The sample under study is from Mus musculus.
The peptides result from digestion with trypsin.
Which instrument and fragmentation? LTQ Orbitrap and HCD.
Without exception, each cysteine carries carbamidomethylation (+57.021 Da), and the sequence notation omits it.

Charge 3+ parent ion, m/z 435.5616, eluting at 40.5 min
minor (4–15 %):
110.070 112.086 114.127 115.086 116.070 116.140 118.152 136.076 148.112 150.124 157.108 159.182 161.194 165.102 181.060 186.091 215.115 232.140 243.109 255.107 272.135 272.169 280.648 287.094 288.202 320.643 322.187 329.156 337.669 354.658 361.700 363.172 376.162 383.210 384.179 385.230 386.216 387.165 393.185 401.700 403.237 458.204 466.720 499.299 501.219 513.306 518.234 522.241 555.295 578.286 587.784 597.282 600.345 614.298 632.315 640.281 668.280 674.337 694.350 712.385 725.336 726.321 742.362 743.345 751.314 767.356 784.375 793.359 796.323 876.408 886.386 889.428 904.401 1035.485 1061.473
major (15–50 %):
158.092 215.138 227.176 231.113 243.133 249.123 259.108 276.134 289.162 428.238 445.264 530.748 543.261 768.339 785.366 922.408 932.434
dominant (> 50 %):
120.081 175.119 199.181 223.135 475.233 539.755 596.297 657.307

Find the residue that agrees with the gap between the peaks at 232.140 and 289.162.
The observed gap, 57.022, agrees with the residue mass of glycine (G), 57.021.

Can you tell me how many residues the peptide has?
A total of 11 residues.

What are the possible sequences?
LLEFQNDRGGR
Estimated confidence: confident, 99%

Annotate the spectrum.
112.09 = imm R-NH3 | 120.08 = imm F | 157.11 = y1-H2O+ | 158.09 = y1-NH3+ | 175.12 = y1+ | 199.18 = a2+ | 215.12 = y2-NH3+ | 215.14 = internal-LE-CO | 223.14 = y4++ | 227.18 = b2+ | 232.14 = y2+ | 243.11 = internal-QN | 243.13 = internal-LE | 272.14 = y3-NH3+ | 276.13 = internal-FQ | 280.65 = y5++ | 289.16 = y3+ | 329.16 = y6-NH3++ | 337.67 = y6++ | 393.19 = y7-NH3++ | 401.70 = y7++ | 428.24 = y4-NH3+ | 445.26 = y4+ | 466.72 = y8-NH3++ | 475.23 = y8++ | 530.75 = y9-H2O++ | 539.76 = y9++ | 543.26 = y5-NH3+ | 587.78 = y10-NH3++ | 596.30 = y10++ | 657.31 = y6-NH3+ | 674.34 = y6+ | 784.38 = y7-H2O+ | 785.37 = y7-NH3+ | 932.43 = y8-NH3+ | 1061.47 = y9-NH3+